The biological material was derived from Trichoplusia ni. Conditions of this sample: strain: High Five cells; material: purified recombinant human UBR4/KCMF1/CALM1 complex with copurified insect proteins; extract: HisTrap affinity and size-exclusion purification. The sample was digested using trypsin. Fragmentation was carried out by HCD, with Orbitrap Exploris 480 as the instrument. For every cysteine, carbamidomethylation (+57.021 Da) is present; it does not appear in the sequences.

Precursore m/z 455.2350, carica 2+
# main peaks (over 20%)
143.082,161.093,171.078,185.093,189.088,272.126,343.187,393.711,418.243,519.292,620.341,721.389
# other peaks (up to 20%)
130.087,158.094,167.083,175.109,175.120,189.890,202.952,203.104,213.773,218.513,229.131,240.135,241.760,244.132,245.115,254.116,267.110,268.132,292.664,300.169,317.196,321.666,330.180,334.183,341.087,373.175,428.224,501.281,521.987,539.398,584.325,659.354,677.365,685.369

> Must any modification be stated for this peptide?
Negative.

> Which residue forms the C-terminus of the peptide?
Arginine (R)

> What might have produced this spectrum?
STTTTTAAR, very strong, 99%

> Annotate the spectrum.
143.082 (int. AA), 158.094 (y1-NH3), 161.093 (a2), 171.078 (b2-H2O), 175.109 (int. TT-CO), 175.120 (y1), 185.093 (int. TT-H2O), 189.088 (b2), 203.104 (int. TT), 229.131 (y2-NH3), 244.132 (int. TAA), 272.126 (b3-H2O), 300.169 (y3-NH3), 317.196 (y3), 373.175 (b4-H2O), 418.243 (y4), 501.281 (y5-H2O), 519.292 (y5), 620.341 (y6), 721.389 (y7)

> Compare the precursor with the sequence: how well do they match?
We calculate m/z 455.2354, so the error is -1.0 ppm.